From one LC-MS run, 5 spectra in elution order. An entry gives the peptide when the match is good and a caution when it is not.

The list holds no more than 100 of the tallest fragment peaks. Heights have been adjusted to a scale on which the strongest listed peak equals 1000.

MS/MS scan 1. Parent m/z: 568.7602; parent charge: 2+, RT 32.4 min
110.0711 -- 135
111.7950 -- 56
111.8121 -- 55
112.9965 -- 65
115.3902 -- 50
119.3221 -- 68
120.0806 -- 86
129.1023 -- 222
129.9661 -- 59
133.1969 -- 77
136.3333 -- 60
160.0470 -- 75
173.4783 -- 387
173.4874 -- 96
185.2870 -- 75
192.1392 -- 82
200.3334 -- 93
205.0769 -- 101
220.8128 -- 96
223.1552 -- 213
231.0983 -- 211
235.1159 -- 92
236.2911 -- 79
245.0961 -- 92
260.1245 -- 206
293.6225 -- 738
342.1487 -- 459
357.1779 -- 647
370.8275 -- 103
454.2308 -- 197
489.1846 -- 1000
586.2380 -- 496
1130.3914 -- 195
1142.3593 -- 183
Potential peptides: unidentified

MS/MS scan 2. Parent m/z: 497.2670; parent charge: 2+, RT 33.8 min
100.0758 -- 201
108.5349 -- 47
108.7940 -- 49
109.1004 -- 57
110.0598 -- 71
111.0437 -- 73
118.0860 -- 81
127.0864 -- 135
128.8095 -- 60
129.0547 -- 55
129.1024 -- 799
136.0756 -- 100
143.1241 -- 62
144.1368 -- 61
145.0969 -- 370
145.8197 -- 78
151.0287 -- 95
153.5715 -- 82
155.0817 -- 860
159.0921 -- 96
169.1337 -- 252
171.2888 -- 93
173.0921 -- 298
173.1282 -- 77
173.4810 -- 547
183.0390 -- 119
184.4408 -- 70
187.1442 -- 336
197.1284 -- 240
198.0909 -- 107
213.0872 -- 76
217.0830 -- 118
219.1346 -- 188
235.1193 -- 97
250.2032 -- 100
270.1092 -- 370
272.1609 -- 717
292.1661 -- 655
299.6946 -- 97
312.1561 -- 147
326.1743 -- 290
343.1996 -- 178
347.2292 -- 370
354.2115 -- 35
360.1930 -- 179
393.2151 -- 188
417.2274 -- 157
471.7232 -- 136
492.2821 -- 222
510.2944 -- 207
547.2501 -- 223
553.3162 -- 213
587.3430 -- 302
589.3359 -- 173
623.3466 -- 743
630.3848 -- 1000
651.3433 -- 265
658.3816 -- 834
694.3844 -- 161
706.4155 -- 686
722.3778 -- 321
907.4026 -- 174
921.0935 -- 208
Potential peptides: unassigned

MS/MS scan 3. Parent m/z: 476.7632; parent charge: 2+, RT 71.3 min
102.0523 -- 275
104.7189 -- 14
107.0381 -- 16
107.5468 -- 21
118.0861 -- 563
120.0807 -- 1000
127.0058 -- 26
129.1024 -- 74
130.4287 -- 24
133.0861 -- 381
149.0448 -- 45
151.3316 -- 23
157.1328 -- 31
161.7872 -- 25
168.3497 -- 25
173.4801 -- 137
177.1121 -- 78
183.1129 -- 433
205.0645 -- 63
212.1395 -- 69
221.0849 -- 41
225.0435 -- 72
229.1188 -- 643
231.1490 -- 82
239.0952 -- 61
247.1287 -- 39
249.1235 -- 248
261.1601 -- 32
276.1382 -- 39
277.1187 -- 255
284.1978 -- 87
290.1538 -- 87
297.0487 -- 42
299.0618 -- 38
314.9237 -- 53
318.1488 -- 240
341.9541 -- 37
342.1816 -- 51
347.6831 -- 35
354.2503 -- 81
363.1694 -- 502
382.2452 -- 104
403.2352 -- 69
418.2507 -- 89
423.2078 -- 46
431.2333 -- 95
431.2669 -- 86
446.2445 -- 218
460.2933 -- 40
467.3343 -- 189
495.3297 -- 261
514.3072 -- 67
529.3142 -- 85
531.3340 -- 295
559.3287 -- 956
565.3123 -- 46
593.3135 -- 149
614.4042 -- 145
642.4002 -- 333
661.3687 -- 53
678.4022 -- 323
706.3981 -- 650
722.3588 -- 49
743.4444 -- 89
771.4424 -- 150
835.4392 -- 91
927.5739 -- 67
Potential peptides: unknown

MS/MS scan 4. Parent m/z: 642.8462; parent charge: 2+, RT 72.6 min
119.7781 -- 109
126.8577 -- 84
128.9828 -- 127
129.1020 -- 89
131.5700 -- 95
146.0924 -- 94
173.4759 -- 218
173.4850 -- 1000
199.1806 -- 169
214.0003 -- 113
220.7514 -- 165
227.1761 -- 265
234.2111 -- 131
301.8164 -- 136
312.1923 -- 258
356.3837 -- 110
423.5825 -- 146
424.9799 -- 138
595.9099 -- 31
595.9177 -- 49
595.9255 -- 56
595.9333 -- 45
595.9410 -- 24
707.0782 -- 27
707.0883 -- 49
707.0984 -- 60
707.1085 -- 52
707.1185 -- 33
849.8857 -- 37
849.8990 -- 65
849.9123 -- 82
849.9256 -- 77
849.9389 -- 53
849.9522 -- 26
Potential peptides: unassigned

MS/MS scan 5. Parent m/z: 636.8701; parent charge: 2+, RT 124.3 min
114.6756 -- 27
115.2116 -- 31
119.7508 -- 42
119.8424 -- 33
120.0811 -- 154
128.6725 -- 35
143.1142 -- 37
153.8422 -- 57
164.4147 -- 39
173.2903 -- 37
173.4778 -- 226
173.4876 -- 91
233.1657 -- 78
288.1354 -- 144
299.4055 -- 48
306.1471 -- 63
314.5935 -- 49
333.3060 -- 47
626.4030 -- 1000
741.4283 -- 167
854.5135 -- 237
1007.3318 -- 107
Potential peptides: not identified

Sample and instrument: Taxonomy: Homo sapiens. Measurement was carried out with no protease digestion. The instrument was Orbitrap Fusion.